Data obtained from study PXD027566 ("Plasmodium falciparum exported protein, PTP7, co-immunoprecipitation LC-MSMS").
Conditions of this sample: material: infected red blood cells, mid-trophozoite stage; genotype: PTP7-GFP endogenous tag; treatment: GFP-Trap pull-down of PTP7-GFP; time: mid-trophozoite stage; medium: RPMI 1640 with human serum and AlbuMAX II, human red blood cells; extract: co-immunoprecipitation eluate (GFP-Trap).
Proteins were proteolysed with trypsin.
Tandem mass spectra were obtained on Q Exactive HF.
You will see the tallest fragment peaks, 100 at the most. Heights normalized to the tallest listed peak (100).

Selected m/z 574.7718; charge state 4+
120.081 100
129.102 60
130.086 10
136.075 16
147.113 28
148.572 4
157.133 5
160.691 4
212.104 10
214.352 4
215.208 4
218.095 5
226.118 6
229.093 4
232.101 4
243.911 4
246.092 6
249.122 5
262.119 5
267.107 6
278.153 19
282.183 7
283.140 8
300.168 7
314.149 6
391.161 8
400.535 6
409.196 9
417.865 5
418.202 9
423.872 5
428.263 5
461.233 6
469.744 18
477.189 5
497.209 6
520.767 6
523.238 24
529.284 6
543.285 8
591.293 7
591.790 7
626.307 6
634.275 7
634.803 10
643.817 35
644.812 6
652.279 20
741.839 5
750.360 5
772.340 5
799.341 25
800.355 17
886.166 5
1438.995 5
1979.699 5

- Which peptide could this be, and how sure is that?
  - KGNKPFEHFNSPNFENMMK [confident]

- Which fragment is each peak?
    120.081 immonium F
  129.102 y1-H2O
  130.086 y1-NH3
  147.113 y1
  212.104 PN internal
  218.095 NM-CO internal
  246.092 NM internal
  262.119 y4 2+
  267.107 EH internal
  278.153 y2
  283.140 b3-NH3
  300.168 b3
  391.161 NFE internal
  400.535 b10 3+
  409.196 y3
  428.263 b4
  461.233 b8-NH3 2+
  469.744 b8 2+
  497.209 y8-NH3 2+
  523.238 y4
  543.285 b9 2+
  591.293 b10-H2O 2+
  591.790 b10-NH3 2+
  634.275 y5-H2O
  634.803 b11-H2O 2+
  643.817 b11 2+
  652.279 y5
  772.340 PFEHFN internal
  799.341 y6

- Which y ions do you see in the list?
  y1, y2, y3, y4, y5 and y6.

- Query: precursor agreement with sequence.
  Theoretical m/z = 574.7714, thus error = +0.7 ppm.